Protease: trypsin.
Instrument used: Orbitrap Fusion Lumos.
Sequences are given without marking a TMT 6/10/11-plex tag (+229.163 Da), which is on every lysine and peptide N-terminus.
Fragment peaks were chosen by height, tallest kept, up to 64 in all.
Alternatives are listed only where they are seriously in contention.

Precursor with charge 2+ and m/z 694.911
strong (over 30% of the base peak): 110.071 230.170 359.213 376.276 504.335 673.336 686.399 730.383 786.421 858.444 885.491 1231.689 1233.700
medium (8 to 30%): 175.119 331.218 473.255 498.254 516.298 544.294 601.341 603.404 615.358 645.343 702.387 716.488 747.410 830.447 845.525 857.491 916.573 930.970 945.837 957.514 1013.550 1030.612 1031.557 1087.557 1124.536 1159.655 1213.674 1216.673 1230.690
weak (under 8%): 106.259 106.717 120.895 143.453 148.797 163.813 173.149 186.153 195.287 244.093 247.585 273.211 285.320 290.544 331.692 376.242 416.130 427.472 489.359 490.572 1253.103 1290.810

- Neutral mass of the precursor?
  Neutral mass = 2 × (m/z − 1.00728) = 1387.807 Da.

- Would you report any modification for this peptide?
  No.

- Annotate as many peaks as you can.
  m/z 376.28: y1 +K
m/z 504.34: y2 +Q
m/z 603.40: y3 +V
m/z 716.49: y4 +L
m/z 845.53: y5 +E
m/z 916.57: y6 +A
m/z 1030.61: y7 +N
m/z 359.21: b1 +E
m/z 473.26: b2 +N
m/z 544.29: b3 +A
m/z 673.34: b4 +E
m/z 786.42: b5 +L
m/z 885.49: b6 +V
m/z 1013.55: b7 +Q
m/z 331.22: a1
m/z 516.30: a3
m/z 645.34: a4
m/z 857.49: a6
m/z 686.40: precursor-NH3++
m/z 230.17: cleaved tag

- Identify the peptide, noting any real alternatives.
  ENAELVQK
Assignment confidence: 0.99
Also possible: none close